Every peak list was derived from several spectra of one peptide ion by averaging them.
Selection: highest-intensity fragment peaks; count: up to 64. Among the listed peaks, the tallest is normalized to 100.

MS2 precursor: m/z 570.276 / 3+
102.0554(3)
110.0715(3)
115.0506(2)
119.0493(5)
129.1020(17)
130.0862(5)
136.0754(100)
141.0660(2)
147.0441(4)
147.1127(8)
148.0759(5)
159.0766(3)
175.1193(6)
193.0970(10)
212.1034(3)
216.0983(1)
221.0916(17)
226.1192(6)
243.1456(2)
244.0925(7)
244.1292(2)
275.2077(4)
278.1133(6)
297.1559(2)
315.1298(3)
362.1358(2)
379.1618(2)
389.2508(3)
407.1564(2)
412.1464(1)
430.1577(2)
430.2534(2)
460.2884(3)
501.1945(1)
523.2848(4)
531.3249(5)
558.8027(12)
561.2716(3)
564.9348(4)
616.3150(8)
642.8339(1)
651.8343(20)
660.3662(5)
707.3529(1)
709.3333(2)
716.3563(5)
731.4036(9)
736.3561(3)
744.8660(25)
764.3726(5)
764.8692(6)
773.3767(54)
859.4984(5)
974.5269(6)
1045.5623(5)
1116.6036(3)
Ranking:
- YGGEADAADKAEAANKK (99%)
Chemical formula: C71H113N21O28
Monoisotopic mass: 1707.8064 Da
Bonds covered: 16 of 16
Protein: Fumarate reductase flavoprotein subunit (frdA, P00363)
Position in protein: 581-597
Species: Escherichia coli
Fragment assignments: [(102.0554, "Imm-E"), (115.0506, "int GG"), (129.1020, "y1-H2O"), (130.0862, "y1-NH3"), (136.0754, "Imm-Y"), (147.1127, "y1"), (193.0970, "a2"), (221.0916, "b2"), (243.1456, "int NK"), (244.0925, "int GGE"), (244.1292, "int DK"), (275.2077, "y2"), (278.1133, "b3"), (315.1298, "int GGEA"), (379.1618, "a4"), (389.2508, "y3"), (407.1564, "b4"), (430.2534, "y8++"), (460.2884, "y4"), (523.2848, "y10++"), (531.3249, "y5"), (558.8027, "y11++"), (616.3150, "y12++"), (642.8339, "y13-H2O++"), (651.8343, "y13++"), (660.3662, "y6"), (707.3529, "y14-H2O++"), (716.3563, "y14++"), (731.4036, "y7"), (736.3561, "y15-NH3++"), (744.8660, "y15++"), (764.3726, "y16-H2O++"), (764.8692, "y16-NH3++"), (773.3767, "y16++"), (859.4984, "y8"), (974.5269, "y9"), (1045.5623, "y10"), (1116.6036, "y11")]

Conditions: Derived from Escherichia coli. How were the ions fragmented? By HCD.